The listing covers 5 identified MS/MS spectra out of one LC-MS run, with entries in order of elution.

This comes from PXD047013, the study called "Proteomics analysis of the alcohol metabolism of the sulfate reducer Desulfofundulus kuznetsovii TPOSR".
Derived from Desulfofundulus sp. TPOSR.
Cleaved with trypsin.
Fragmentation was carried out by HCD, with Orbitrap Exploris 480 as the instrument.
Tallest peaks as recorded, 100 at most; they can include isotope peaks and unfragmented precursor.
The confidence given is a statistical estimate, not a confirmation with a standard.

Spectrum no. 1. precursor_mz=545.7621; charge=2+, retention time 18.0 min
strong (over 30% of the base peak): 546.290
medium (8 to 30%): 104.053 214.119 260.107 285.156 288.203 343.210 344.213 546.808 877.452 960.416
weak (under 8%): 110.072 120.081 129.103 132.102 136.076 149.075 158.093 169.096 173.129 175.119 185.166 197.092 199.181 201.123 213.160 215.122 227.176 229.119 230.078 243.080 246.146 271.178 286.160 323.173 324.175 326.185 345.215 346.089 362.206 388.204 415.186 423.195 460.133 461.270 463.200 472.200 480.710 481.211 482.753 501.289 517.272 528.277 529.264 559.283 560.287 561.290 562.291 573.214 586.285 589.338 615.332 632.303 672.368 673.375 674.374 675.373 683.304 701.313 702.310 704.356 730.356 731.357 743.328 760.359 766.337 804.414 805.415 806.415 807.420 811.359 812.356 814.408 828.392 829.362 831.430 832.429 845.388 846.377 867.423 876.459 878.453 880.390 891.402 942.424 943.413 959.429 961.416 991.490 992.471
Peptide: MQKINDDNL - probable
Formula: C44H75N13O17S
From protein: Methyl-accepting chemotaxis protein (MCP) signalling domain-containing protein (SAMN02745219_00169, A0A1M6AJB6)
Position in protein: 243-251
Neutral mass: 1089.510 Da
Order not shown by the fragments: M1-Q2
Interpreted peaks:
ion	m/z
y1	132.10
y2	246.15
y7	831.43
b2	260.11
b3	388.20
b4	501.29
b5	615.33
b6	730.36
b7	845.39
b7^2	423.20
b8	959.43
y2-NH3	229.12
y5-NH3	573.21
y7-NH3	814.41
b2-NH3	243.08
Imm-M	104.05
b6 iso1	731.36
y7 iso1	832.43
Likely interfering peptide: VNAMITDPAR [z=2] - y1 175.12, b2 214.12, b3 285.16, y3 343.21, y5 559.28, y6 672.37

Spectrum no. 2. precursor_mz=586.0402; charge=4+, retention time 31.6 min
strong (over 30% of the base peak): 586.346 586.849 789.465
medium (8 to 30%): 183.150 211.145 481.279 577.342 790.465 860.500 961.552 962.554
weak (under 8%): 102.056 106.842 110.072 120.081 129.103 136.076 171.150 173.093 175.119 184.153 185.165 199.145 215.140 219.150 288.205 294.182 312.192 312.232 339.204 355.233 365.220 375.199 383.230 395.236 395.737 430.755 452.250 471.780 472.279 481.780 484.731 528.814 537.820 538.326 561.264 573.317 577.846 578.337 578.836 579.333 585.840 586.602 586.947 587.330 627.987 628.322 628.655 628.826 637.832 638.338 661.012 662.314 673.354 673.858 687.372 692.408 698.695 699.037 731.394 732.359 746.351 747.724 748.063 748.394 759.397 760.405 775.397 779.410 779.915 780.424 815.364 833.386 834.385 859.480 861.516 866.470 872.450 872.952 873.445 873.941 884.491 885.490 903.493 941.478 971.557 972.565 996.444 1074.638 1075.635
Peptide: FTRPEDSYAELEKLTADAER - probable
Formula: C101H157N27O37
From protein: Serine--tRNA ligase (serS, A0A1M6LFE2)
Position in protein: 288-307
Neutral mass: 2340.132 Da
Order not shown by the fragments: F1-D6, L11-E12, A16-D17, A18-E19
Interpreted peaks:
ion	m/z
y1	175.12
y3	375.20
y5	561.26
y6	662.31
y7	775.40
y8	903.49
y8^2	452.25
y10^2	573.32
y11^2	637.83
y12^2	673.35
b6	746.35
b7	833.39
b8	996.44
b7-H2O	815.36
Imm-E	102.06
Imm-F	120.08
Imm-Y	136.08
y11^2 iso1	638.34
y12^2 iso1	673.86
b7 iso1	834.39

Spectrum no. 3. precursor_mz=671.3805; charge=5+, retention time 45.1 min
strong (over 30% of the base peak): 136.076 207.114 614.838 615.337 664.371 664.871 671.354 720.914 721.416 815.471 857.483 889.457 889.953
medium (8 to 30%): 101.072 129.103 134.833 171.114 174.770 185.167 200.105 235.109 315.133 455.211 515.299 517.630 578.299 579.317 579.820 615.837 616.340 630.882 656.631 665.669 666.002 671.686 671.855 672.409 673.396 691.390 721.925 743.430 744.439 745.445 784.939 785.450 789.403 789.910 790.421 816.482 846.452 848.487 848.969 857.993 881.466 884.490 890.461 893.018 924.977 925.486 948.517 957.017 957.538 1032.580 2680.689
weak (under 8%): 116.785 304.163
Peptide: QVHVNIVEIKVPELDAQLVAENVAAQIEKR - probable
Formula: C148H250N42O46
From protein: Small ribosomal subunit protein uS3 (rpsC, A0A1M6G884)
Position in protein: 98-127
Neutral mass: 3351.866 Da
Order not shown by the fragments: Q1-N5, V7-I9, K10-E13, L14-D15, E21-V23, Q26-R30
Interpreted peaks:
ion	m/z
y5	673.40
y6	744.44
y7	815.47
y10^2	579.32
y11^2	614.84
y12^2	664.37
y13^2	720.91
y14^2	784.94
b5	578.30
b6	691.39
b9	1032.58
b13^2	743.43
b15^2	857.48
b17^2	957.02
b15-H2O^2	848.49
b15-NH3^2	848.97
b16-NH3^2	884.49
b17-NH3^2	948.52
a1	101.07
VA internal	171.11
AQ internal	200.11
DAQ internal	315.13
PELD internal	455.21
y10^2 iso1	579.82
y11^2 iso1	615.34
y11^2 iso2	615.84
y11^2 iso3	616.34
y12^2 iso1	664.87
y13^2 iso1	721.42
y6 iso1	745.45

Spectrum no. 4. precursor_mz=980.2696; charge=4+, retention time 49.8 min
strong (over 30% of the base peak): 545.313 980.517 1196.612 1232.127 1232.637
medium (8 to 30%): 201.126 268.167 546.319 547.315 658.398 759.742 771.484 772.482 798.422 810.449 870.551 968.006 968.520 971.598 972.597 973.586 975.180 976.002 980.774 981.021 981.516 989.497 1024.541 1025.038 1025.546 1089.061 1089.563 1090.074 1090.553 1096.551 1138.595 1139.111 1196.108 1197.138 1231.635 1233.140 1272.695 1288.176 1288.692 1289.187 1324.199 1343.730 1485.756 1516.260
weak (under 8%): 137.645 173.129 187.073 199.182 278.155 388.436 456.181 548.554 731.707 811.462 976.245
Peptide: VTPEHPVLVDKYLQGEELEVDAIADGETVLIPGIMK - probable
Formula: C176H285N41O57S
From protein: Carbamoyl phosphate synthase large chain (carB, A0A1M6BTE4)
Position in protein: 737-772
Neutral mass: 3917.049 Da
Order not shown by the fragments: V1-T2, P3-Q14, G15-E17, D25-E27, P32-I34, M35-K36
Interpreted peaks:
ion	m/z
y2	278.16
y5	545.31
y6	658.40
y7	771.48
y8	870.55
y9	971.60
y12	1272.70
y13	1343.73
b2	201.13
b14^2	810.45
b17^2	968.01
b18^2	1024.54
b19^2	1089.06
b20^2	1138.60
b21^2	1196.11
b22^2	1231.64
b23^2	1288.18
b28-NH3^2	1516.26
a2	173.13
precursor-NH3^4	976.00
GE internal	187.07
IPG internal	268.17
y5 iso1	546.32
y7 iso1	772.48
y9 iso1	972.60
precursor-NH3^4 iso1	976.25
b18^2 iso1	1025.04
b18^2 iso2	1025.55
b19^2 iso1	1089.56
b19^2 iso2	1090.07
b21^2 iso1	1196.61
b22^2 iso1	1232.13
b22^2 iso2	1232.64
b22^2 iso3	1233.14

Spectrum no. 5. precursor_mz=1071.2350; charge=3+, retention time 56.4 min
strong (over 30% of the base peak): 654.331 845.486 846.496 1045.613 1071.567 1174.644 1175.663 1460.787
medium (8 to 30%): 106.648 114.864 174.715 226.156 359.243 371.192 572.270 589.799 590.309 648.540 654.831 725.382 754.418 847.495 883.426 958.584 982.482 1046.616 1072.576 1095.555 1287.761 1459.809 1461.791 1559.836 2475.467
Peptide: VAAESNPDVVITEIGGTVGDIESLPFLEAIR - probable
Formula: C142H231N35O49
From protein: CTP synthase (pyrG, A0A1M6KBS1)
Position in protein: 129-159
Neutral mass: 3210.683 Da
Order not shown by the fragments: V1-E4, S5-N6, P7-V9, T12-V18, G19-I21, P25-E28, A29-R31
Interpreted peaks:
ion	m/z
y3	359.24
y7	845.49
y8	958.58
y9	1045.61
y10	1174.64
y13	1459.81
b4	371.19
b6	572.27
b9	883.43
b10	982.48
b11	1095.56
y7 iso1	846.50
y7 iso2	847.50
y9 iso1	1046.62